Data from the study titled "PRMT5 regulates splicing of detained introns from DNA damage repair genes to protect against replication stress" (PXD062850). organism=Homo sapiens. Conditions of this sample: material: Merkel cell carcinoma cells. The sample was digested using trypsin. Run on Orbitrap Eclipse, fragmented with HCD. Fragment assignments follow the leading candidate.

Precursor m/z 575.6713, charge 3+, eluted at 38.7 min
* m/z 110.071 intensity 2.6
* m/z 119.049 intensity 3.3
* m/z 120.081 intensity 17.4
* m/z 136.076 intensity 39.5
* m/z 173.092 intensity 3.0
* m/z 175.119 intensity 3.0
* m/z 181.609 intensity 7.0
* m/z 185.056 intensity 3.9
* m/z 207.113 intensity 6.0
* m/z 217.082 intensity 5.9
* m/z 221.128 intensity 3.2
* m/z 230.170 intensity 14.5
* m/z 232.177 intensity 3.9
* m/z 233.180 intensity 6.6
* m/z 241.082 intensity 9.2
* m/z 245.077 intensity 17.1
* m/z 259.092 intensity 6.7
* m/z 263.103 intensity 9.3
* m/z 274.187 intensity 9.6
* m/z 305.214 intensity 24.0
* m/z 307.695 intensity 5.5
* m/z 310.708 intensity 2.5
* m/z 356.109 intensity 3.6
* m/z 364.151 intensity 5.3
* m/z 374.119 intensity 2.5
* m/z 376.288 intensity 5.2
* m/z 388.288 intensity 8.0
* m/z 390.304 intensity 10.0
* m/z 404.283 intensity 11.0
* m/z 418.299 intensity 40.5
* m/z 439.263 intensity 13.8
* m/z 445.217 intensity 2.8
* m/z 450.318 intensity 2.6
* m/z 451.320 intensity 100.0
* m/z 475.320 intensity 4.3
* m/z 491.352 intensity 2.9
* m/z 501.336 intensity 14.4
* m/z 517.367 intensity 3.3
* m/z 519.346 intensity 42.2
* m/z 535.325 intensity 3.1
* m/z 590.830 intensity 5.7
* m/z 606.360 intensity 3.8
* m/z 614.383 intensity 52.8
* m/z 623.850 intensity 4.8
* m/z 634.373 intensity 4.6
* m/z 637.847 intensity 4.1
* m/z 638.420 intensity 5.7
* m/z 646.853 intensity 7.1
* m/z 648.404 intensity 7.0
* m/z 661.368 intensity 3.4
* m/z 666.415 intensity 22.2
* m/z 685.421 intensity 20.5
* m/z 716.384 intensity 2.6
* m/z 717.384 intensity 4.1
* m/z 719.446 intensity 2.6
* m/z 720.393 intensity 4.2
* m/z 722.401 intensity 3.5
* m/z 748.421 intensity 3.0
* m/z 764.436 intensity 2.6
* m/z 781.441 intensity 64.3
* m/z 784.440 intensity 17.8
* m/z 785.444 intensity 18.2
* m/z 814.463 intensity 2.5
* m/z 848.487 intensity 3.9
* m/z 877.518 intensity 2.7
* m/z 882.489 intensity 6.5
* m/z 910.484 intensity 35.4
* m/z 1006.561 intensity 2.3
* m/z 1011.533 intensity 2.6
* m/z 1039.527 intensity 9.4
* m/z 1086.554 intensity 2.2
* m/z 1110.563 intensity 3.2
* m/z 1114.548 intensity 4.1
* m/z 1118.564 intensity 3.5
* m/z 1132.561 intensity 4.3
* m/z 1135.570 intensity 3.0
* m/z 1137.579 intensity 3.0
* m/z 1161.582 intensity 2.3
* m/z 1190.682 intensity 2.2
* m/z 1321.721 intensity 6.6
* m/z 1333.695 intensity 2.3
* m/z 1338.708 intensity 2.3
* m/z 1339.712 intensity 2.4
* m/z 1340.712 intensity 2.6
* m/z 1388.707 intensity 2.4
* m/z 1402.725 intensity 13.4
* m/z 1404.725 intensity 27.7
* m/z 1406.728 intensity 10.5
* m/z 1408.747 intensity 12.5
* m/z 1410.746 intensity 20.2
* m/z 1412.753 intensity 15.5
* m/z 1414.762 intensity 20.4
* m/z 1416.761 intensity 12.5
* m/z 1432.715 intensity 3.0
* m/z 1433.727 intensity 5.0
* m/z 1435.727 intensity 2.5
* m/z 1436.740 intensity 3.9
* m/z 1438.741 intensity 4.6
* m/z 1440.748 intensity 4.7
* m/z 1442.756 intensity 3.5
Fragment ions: no assignments
Putative peptide: no reliable match
Measured neutral mass: 1723.992 Da